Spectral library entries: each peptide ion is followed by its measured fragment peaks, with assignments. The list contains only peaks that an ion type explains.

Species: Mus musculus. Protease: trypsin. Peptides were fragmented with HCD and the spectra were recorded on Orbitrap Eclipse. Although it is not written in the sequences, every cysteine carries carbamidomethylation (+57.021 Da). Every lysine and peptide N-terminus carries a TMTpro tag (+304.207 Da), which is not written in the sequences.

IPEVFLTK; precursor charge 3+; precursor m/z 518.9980
120.08 71 imm. F
187.14 2 internal-LT-CO
199.11 3 internal-PE-CO
215.14 2 internal-LT
227.10 4 internal-PE
233.16 9 internal-FL-CO
261.16 3 internal-FL
267.68 2 y(2)-H2O^2
276.69 2 y(2)^2
305.21 11 tag ion
324.22 5 y(3)-H2O^2
326.17 4 internal-PEV
390.30 14 a(1)
397.76 4 y(4)-H2O^2
418.30 94 b(1)
451.32 51 y(1)
534.36 5 y(2)-H2O
552.37 94 y(2)
616.40 6 a(3)
644.39 100 b(3)
647.44 10 y(3)-H2O
665.45 24 y(3)
715.47 11 a(4)
743.46 82 b(4)
794.51 7 y(4)-H2O
812.52 8 y(4)
862.54 4 a(5)
890.53 27 b(5)
P(correct): 99%

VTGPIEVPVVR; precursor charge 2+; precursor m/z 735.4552
175.12 36 y(1)
257.16 10 y(2)-NH3
296.20 6 internal-VPV
305.21 25 tag ion
340.19 6 internal-PIE
369.21 4 internal-TGPI
376.29 31 a(1)
404.28 59 b(1)
439.26 5 internal-PIEV
453.28 29 y(4)-NH3
470.31 38 y(4)
505.33 24 b(2)
552.35 5 y(5)-NH3
562.35 28 b(3)
569.38 74 y(5)
698.42 7 y(6)
726.45 4 p-H2O^2
744.50 7 a(5)
772.49 16 b(5)
873.54 6 a(6)
901.53 62 b(6)
908.56 26 y(8)
965.58 48 y(9)
972.60 5 a(7)
1000.60 35 b(7)
1066.63 100 y(10)
1196.72 7 b(9)
P(correct): 99%

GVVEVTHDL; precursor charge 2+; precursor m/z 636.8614
110.07 66 imm. H
201.12 2 internal-VT
211.12 4 internal-TH-CO
229.12 3 y(2)-H2O
239.11 17 internal-TH
253.09 26 internal-HD
305.21 4 tag ion
338.18 2 internal-VTH
354.14 12 internal-THD
362.24 10 b(1)
384.19 33 y(3)
433.31 8 a(2)
453.21 2 internal-VTHD
461.30 34 b(2)
467.22 2 y(4)-H2O
485.24 9 y(4)
504.79 5 b(7)-H2O^2
513.80 6 b(7)^2
532.38 3 a(3)
560.37 35 b(3)
562.31 2 b(8)-H2O^2
571.31 25 b(8)^2
584.30 3 y(5)
627.85 3 p-H2O^2
661.42 7 a(4)
689.42 100 b(4)
760.49 9 a(5)
788.48 53 b(5)
861.54 4 a(6)
871.52 27 b(6)-H2O
889.53 47 b(6)
P(correct): 99%

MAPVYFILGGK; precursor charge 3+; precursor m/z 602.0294
120.08 93 imm. F
136.08 48 imm. Y
305.21 8 tag ion
408.26 5 a(1)
436.26 18 b(1)
451.32 9 y(1)
479.30 3 a(2)
507.29 52 b(2)
508.34 20 y(2)
565.36 69 y(3)
604.35 5 b(3)
675.42 14 a(4)
678.45 25 y(4)
703.41 100 b(4)
791.53 4 y(5)
838.48 9 a(5)
866.48 84 b(5)
985.55 8 a(6)
1013.55 25 b(6)
P(correct): 99%